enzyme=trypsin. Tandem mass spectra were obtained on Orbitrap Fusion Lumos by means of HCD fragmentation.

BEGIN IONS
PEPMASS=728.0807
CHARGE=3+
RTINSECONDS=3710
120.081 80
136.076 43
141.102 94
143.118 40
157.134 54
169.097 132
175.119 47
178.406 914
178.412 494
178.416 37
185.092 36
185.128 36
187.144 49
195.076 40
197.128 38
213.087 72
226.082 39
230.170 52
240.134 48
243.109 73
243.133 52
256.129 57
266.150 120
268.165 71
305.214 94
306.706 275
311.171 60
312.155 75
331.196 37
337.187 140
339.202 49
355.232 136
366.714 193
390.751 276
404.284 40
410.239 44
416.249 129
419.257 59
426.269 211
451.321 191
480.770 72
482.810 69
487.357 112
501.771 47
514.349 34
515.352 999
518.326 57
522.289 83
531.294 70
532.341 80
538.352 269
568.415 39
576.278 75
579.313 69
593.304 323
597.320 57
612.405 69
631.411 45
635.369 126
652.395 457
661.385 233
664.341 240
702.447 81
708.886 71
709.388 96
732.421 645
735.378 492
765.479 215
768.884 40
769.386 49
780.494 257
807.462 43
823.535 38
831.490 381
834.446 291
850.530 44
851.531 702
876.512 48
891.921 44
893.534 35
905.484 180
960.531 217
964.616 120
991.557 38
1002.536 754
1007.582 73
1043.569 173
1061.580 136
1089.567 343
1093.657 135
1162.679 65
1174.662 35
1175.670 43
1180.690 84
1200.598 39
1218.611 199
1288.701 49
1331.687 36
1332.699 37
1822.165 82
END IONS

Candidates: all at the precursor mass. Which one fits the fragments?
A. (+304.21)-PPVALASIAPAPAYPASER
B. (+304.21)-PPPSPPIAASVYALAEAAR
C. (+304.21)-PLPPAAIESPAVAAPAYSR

(+304.21)-PLPPAAIESPAVAAPAYSR, listed as C. Series b and y, matched ions: 1 for A, 1 for B and 18 for C.

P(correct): 0.99
Peak assignments: Y immonium = 136.08; y(1)+ = 175.12; internal PAA = 240.13; internal SPA = 256.13; internal PPA = 266.15; internal PAV = 268.17; tag ion = 305.21; internal AAPA = 311.17; internal PPAA = 337.19; internal PAVA = 339.20; internal PAVAA = 410.24; a(2)+ = 487.36; y(10)++ = 501.77; b(2)+ = 515.35; y(5)-NH3+ = 576.28; internal PPAAIE = 579.31; y(5)+ = 593.30; b(3)+ = 612.41; y(6)+ = 664.34; y(7)+ = 735.38; b(5)+ = 780.49; a(6)+ = 823.54; y(8)+ = 834.45; b(6)+ = 851.53; y(9)+ = 905.48; b(7)+ = 964.62; y(10)+ = 1002.54; y(11)+ = 1089.57; b(8)+ = 1093.66; b(9)-H2O+ = 1162.68; b(9)+ = 1180.69; y(12)-H2O+ = 1200.60; y(12)+ = 1218.61; y(13)+ = 1331.69; y(13)+ M+1 = 1332.70